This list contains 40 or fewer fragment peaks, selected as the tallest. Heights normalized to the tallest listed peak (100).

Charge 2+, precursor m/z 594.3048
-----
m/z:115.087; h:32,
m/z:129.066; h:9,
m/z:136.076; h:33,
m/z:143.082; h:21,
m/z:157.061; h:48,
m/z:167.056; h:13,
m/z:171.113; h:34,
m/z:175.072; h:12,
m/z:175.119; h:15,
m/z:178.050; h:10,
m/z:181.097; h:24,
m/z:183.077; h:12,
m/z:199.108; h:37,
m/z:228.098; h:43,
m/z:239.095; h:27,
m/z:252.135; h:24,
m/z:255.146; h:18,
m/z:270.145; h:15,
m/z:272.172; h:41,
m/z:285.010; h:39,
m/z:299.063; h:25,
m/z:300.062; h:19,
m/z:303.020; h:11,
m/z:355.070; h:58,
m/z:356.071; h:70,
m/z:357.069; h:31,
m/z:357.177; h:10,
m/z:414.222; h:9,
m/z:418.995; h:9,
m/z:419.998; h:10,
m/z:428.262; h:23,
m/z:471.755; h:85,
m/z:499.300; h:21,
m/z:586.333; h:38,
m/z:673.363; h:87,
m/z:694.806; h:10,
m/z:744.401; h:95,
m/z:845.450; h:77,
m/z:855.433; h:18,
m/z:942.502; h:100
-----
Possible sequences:
* SSAPTASSAGVPR - secure, 99%
Intensity explained: 66%
Backbone bonds with an ion: 10 of 12
Protein: Su(Var)2-HP2, isoform A (Su(var)2-HP2, A1Z9S6)
Location: 20-32
Organism: Drosophila melanogaster
Residues the ladder does not order: G10-V11
Identified fragments:
ion	m/z
y1	175.12
y2	272.17
y4	428.26
y5	499.30
y6	586.33
y7	673.36
y8	744.40
y9	845.45
y10	942.50
y10^2+	471.76
b2	175.07
y2-NH3	255.15
y9-H2O^2+	414.22
b2-H2O	157.06
b3-H2O	228.10
int(AG)	129.07
int(PT-CO)	171.11
int(PT-H2O)	181.10
int(PT)	199.11
int(APT-H2O)	252.14
int(APT)	270.15
int(SAPT)	357.18

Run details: Species sampled: Drosophila melanogaster. The protease used was trypsin. Spectra were recorded on Q Exactive using HCD fragmentation.